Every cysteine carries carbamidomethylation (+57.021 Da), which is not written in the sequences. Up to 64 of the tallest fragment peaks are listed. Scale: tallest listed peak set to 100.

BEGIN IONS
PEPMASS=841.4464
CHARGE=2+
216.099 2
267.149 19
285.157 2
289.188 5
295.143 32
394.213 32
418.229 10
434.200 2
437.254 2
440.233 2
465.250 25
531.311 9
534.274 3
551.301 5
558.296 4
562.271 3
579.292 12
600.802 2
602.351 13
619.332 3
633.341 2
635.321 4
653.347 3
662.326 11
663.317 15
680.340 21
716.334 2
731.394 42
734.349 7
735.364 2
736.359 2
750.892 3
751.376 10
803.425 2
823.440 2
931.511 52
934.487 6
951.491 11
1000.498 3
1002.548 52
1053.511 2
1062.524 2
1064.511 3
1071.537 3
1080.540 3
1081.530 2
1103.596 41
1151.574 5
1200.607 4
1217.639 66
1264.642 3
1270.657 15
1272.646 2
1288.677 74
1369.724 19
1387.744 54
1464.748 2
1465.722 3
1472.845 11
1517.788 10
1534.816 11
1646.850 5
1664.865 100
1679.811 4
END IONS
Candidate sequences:
#1 FFVANTAK[+72.0211]EALEAAK	favoured, 75%
Neutral mass: 1680.878 Da
Identified fragments: 289.19 [y3] | 418.23 [y4] | 531.31 [y5] | 602.35 [y6] | 731.39 [y7] | 931.51 [y8] | 1002.55 [y9] | 1103.60 [y10] | 1217.64 [y11] | 1288.68 [y12] | 1387.74 [y13] | 1534.82 [y14] | 295.14 [b2] | 394.21 [b3] | 465.25 [b4] | 579.29 [b5] | 680.34 [b6] | 751.38 [b7] | 951.49 [b8] | 1080.54 [b9] | 1151.57 [b10] | 1464.75 [b13] | 1200.61 [y11-17] | 1270.66 [y12-18] | 1369.72 [y13-18] | 562.27 [b5-17] | 662.33 [b6-18] | 663.32 [b6-17] | 734.35 [b7-17] | 1062.52 [b9-18] | 267.15 [a2] | 437.25 [a4] | 551.30 [a5] | 216.10 [int NT] | 285.16 [int VAN]

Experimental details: The sample was prepared from Mus musculus. Cleaved with trypsin. Acquisition instrument: timsTOF Pro. The software merged each recognised isotope cluster into one peak at charge 1.